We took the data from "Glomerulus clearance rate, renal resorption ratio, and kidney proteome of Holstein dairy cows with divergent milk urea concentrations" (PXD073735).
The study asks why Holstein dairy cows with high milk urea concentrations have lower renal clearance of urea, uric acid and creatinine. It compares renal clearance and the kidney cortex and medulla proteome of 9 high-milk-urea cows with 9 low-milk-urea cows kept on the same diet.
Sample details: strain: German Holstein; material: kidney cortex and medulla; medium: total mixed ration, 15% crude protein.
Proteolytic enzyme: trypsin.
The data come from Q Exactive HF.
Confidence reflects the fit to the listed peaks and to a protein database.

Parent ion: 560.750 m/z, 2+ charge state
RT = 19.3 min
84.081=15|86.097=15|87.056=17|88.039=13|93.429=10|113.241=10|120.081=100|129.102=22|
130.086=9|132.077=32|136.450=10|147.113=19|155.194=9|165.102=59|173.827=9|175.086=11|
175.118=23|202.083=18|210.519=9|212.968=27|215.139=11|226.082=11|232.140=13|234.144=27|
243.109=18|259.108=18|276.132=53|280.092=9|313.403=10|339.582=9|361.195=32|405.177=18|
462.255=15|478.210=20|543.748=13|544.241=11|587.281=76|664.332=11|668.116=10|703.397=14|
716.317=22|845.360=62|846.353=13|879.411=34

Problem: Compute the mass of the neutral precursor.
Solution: 1119.485 Da, i.e. (m/z − 1.00728) × 2.

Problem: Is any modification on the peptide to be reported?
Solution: No modification to report.

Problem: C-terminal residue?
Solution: Arginine [R].

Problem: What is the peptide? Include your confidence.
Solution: FQEEPEEGR
Assignment confidence: secure

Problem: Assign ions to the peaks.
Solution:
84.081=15 ?|86.097=15 ?|87.056=17 ?|88.039=13 ?|93.429=10 ?|113.241=10 ?|120.081=100 F immonium|129.102=22 ?|
130.086=9 ?|132.077=32 ?|136.450=10 ?|147.113=19 ?|155.194=9 ?|165.102=59 ?|173.827=9 ?|175.086=11 ?|
175.118=23 y1|202.083=18 ?|210.519=9 ?|212.968=27 ?|215.139=11 ?|226.082=11 ?|232.140=13 y2|234.144=27 ?|
243.109=18 ?|259.108=18 b2-NH3|276.132=53 b2|280.092=9 ?|313.403=10 ?|339.582=9 ?|361.195=32 ?|405.177=18 b3|
462.255=15 ?|478.210=20 y8-H2O 2+|543.748=13 ?|544.241=11 ?|587.281=76 y5|664.332=11 ?|668.116=10 ?|703.397=14 ?|
716.317=22 y6|845.360=62 y7|846.353=13 ?|879.411=34 ?